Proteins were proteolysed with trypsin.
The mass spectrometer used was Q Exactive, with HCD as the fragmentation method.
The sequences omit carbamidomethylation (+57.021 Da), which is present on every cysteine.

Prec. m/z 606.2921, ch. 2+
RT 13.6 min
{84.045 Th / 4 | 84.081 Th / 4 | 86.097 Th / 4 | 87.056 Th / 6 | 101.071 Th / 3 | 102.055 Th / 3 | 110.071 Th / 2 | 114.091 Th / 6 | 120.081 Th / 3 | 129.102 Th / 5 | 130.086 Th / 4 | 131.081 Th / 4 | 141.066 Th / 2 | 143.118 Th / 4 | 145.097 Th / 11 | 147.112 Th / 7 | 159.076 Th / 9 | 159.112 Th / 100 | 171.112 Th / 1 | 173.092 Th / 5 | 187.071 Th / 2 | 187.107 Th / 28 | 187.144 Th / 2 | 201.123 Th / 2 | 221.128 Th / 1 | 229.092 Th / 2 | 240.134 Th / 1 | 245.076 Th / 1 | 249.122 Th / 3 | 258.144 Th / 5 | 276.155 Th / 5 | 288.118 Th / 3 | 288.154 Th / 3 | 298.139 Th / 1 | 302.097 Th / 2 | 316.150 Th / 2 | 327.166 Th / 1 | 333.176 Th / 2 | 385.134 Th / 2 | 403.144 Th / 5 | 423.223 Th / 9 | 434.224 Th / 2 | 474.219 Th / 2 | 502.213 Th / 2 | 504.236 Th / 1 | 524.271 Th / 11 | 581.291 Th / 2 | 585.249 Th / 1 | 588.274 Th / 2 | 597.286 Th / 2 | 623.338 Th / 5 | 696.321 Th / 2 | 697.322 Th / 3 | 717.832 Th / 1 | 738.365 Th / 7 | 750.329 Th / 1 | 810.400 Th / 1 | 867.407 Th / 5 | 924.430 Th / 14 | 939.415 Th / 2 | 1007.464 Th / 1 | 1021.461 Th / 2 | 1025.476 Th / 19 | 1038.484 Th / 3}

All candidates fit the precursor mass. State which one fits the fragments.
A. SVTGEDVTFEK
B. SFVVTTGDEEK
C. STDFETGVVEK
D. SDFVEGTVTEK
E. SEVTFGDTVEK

A fits best.

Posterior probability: 99%
Identified fragments: a2 (159.11), b2 (187.11), y9 (1025.48), y8 (924.43), y4 (524.27), internal TG (159.08), y3 (423.22), y6 (738.37), y1 (147.11), y2 (276.16), y1-18 (129.10), internal TGED (403.14), y7 (867.41), y2-18 (258.14), y5 (623.34), immonium K-17 (84.08), immonium E-18 (84.05), internal TG-28 (131.08), y1-17 (130.09), immonium F (120.08), internal TGE (288.12), immonium E (102.06), b3 (288.15), internal TF (249.12), internal GED (302.10), p-18^2 (597.29), b5 (474.22), internal VT (201.12), internal TG-18 (141.07), internal DVT (316.15), internal GE (187.07), internal DVT-18 (298.14), y9-18^2 (504.24), y9-18 (1007.46), internal ED (245.08), b4-18 (327.17), internal TF-28 (221.13)